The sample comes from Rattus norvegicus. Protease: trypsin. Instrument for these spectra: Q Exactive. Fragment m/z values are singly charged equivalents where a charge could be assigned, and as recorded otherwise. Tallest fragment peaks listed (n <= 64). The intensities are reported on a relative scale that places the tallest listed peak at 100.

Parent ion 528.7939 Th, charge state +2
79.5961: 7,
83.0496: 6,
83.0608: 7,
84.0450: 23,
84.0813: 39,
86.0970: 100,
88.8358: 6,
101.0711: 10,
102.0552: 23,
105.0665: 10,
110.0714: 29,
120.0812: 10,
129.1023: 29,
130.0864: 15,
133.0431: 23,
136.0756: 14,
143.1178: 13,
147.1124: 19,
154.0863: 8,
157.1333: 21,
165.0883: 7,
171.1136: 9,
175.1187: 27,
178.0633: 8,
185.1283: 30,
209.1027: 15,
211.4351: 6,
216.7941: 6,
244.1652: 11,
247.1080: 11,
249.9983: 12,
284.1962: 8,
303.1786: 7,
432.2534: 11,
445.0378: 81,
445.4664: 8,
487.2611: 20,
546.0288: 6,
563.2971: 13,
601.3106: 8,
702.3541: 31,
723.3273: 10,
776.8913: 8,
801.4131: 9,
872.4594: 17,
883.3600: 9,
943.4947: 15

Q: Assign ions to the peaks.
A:
y1	175.1187
y2	303.1786
y4	487.2611
y5	601.3106
y6	702.3541
y7	801.4131
y8	872.4594
y9	943.4947
b2	185.1283
a2	157.1333
imm Q-NH3	84.0450
imm L/I	86.0970
imm Q	101.0711

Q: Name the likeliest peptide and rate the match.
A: IAAVTNPSQR
How sure: firm

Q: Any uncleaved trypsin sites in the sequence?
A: None present.

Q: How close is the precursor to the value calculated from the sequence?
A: theoretical_mz=528.7935; error=+0.8 ppm.

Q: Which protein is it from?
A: Myosin IG (Myo1g, A0A0G2K6E3), residues 119 to 128.